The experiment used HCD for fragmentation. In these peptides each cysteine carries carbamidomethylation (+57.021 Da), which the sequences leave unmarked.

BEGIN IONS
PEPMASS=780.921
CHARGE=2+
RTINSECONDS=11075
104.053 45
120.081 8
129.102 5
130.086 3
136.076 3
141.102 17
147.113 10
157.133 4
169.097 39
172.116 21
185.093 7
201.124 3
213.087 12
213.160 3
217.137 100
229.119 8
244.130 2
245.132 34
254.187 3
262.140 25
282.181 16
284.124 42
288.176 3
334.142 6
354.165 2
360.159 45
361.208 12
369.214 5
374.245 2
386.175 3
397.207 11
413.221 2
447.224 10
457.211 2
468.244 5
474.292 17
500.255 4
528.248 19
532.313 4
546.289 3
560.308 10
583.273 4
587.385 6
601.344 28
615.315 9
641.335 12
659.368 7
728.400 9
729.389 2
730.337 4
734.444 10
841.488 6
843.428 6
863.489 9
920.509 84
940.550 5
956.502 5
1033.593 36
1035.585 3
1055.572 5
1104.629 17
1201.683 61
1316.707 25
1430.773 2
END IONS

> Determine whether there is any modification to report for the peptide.
No modification to report.

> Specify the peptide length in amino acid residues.
14 amino acid residues.

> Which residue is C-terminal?
K, lysine.

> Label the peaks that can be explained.
147.11 y1, 262.14 y2, 361.21 y3, 474.29 y4, 734.44 y6, 863.49 y7, 920.51 y8, 1033.59 y9, 1104.63 y10, 1201.68 y11, 601.34 y11^2, 1316.71 y12, 245.13 b2, 360.16 b3, 457.21 b4, 528.25 b5, 641.34 b6, 129.10 y1-H2O, 130.09 y1-NH3, 244.13 y2-H2O, 217.14 a2, 500.26 a5, 141.10 int PA-CO, 169.10 int PA, 185.09 int DP-CO, 201.12 int LD-CO, 213.09 int DP, 213.16 int LV, 229.12 int LD, 282.18 int PAI, 284.12 int DPA, 334.14 int GEF, 374.25 int FIL, 397.21 int LDPA, 447.22 int IGEF, 468.24 int PAIGE, 615.32 int PAIGEF, 104.05 Imm-M, 120.08 Imm-F

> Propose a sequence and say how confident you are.
MLDPAIGEFILVDK
How sure: 99%
Not ruled out: none in contention

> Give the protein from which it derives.
Fructose-1,6-bisphosphatase 1 (FBP1, P09467), residues 186 to 199.

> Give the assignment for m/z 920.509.
That's y8 at m/z 920.509, in other words the last 8 residues (GEFILVDK), charge 1+.